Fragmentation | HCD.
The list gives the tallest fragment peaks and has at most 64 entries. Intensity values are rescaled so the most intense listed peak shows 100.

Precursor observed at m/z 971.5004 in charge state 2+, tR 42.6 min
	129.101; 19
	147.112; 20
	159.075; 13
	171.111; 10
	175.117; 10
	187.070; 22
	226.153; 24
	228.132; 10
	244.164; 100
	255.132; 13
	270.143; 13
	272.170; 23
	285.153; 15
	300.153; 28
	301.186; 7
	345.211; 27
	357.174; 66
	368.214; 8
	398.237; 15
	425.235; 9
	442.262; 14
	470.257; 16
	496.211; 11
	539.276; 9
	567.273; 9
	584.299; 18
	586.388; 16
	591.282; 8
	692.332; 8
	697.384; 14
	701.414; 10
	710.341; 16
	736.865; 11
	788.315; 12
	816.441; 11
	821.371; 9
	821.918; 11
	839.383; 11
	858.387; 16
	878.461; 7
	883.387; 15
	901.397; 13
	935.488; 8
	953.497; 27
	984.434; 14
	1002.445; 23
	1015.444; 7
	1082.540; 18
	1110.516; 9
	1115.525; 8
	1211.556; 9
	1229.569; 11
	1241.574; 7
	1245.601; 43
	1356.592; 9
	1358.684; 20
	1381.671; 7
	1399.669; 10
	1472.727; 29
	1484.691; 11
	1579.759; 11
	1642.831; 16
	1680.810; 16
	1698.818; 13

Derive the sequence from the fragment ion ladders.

Precursor m/z 971.5004, charge 2+, neutral mass 1940.986 Da.

y ions in order from the C-terminus, measured from water plus a proton (19.018):
y1 147.112: +128.094 = K
y2 244.164: +97.052 = P
y3 345.211: +101.047 = T
y5 586.388: +241.177 = a gap that may be K + L/I (this step gives no order)
y6 701.414: +115.026 = D
y7 816.441: +115.027 = D
y8 953.497: +137.056 = H
y9 1082.540: +129.043 = E
y10 1245.601: +163.061 = Y
y11 1358.684: +113.083 = L/I
y12 1472.727: +114.043 = N
y14 1642.831: +170.104 = a gap that may be A + V, or G + L/I (this step gives no order)
What is left from the last y ion to MH+: 299.16 = a gap that may be L/I + W (this step gives no order)

b ions, from the N-terminus, starting at a proton (1.007):
b? 187.070: +186.063 = a gap that may be W, or A + D, or E + G (this step gives no order)
b? 300.153: +113.083 = L/I
b? 357.174: +57.021 = G
b? 470.257: +113.083 = L/I
b? 584.299: +114.042 = N
b? 697.384: +113.085 = L/I
b? 1241.574: +544.190 = a gap (residues unknown)
b? 1356.592: +115.018 = D
b? 1484.691: +128.099 = K
b? 1698.818: +214.127 = a gap that may be L/I + T (this step gives no order)
From: last b ion; to: whole peptide (MH+ - H2O); difference: 225.16 = a gap that may be K + P (this step gives no order)

Between the cleavages of b 1484.691 and y 345.211, by the precursor mass: 113.10 = L/I

That gives [186.063 Da]LGLNLYEHDDKLTPK; these steps do not settle the rest. L is written for L/I.

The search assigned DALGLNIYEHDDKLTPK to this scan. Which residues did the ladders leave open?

DA weighs 186.064, for the gap of 186.063.
Calculated mass 1940.984 Da; observed 1940.986 Da.

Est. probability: 0.99
Fragment matches: 129.101 y1-H2O, 147.112 y1, 159.075 a2, 171.111 LG internal, 187.070 b2, 226.153 y2-H2O, 228.132 LN internal, 244.164 y2, 285.153 GLN internal, 300.153 b3, 345.211 y3, 357.174 b4, 398.237 LGLN internal, 442.262 a5, 470.257 b5, 496.211 HDDK internal, 567.273 b6-NH3, 584.299 b6, 586.388 y5, 697.384 b7, 701.414 y6, 736.865 y12²⁺, 816.441 y7, 821.918 y14²⁺, 878.461 y15²⁺, 935.488 y8-H2O, 953.497 y8, 1082.540 y9, 1241.574 b11, 1245.601 y10, 1356.592 b12, 1358.684 y11, 1472.727 y12, 1484.691 b13, 1579.759 b14-H2O, 1642.831 y14, 1680.810 b15-H2O, 1698.818 b15